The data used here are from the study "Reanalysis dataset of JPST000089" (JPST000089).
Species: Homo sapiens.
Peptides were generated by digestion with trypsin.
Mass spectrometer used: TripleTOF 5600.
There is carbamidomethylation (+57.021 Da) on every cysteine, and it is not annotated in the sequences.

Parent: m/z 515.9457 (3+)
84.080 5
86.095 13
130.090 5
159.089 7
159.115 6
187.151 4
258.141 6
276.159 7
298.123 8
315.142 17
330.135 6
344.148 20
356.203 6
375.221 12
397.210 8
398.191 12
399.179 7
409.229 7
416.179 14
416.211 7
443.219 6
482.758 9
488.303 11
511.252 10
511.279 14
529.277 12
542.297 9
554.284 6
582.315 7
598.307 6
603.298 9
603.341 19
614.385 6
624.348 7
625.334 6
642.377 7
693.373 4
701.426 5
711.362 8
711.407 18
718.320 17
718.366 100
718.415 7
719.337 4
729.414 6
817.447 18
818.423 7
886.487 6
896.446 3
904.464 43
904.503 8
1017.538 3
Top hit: WQTLLSVDDLVEK
Estimated probability: 0.99
PTMs: none
Chemical formula: C70H112N16O23
Calculated monoisotopic mass: 1544.8086 Da
Precursor mass error: +4.3 ppm
Bonds covered: 8 of 12
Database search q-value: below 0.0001
Source protein: N-acetylglucosamine-6-sulfatase (GNS, P15586)
Protein's organism: Homo sapiens
Measured neutral mass: 1544.815 Da
Peak annotations: 84.080 (Imm-K-NH3); 86.095 (Imm-L/I); 159.089 (Imm-W); 258.141 (y(2)-H2O); 276.159 (y(2)); 298.123 (b(2)-NH3); 315.142 (b(2)); 344.148 (int DDL); 375.221 (y(3)); 488.303 (y(4)); 529.277 (b(4)); 603.341 (y(5)); 624.348 (b(5)-H2O); 625.334 (b(5)-NH3); 718.366 (y(6)); 904.464 (y(8)); 1017.538 (y(9))